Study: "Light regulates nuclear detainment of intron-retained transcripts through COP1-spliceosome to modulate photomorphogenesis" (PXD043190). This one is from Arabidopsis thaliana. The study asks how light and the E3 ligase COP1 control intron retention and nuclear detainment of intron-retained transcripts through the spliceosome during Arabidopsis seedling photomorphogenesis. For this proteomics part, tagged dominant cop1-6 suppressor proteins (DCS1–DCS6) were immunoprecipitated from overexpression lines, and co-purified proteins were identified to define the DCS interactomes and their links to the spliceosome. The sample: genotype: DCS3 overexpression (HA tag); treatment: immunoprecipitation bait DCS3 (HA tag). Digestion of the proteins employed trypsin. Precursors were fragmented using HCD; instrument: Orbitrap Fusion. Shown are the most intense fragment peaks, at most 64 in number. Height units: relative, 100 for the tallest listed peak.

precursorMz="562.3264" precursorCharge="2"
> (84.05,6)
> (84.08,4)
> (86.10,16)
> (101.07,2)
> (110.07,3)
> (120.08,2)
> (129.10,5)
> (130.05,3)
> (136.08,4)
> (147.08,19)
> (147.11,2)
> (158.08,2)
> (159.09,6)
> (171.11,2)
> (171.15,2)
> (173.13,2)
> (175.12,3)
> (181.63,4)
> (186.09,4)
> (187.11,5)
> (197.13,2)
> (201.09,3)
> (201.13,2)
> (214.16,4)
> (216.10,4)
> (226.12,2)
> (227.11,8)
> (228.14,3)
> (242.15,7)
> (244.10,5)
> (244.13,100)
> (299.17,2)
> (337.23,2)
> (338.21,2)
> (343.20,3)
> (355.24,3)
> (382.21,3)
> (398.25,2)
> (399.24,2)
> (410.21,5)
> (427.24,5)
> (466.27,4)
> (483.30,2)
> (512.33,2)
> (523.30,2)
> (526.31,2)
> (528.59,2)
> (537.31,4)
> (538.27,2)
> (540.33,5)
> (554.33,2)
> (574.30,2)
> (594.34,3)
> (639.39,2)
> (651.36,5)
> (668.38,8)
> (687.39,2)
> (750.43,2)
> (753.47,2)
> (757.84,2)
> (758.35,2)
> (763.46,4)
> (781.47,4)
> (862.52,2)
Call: QIIQAGGIVPQ
Posterior probability: 0.99
Modifications: none
Molecular formula: C50H86N14O15
Matched intensity: 70%
Backbone bonds with an ion: 8 of 10
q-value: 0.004
Peptide ends: one end was not made by the enzyme
Residues the ladder does not order: Q1-I2
Identified fragments: Imm-Q-NH3 = 84.05; Imm-L/I = 86.10; a1 = 101.07; y1-NH3 = 130.05; y1 = 147.08; GI internal = 171.11; AGG internal = 186.09; VP internal = 197.13; a2 = 214.16; y2-H2O = 226.12; y2-NH3 = 227.11; GGI internal = 228.14; b2 = 242.15; y2 = 244.13; AGGI internal = 299.17; b3-H2O = 337.23; b3-NH3 = 338.21; y3 = 343.20; b3 = 355.24; b4-NH3 = 466.27; b4 = 483.30; b5-NH3 = 537.31; b5 = 554.33; b6-NH3 = 594.34; b7-NH3 = 651.36; b7 = 668.38; a8 = 753.47; b8-H2O = 763.46; b8 = 781.47; b9-H2O = 862.52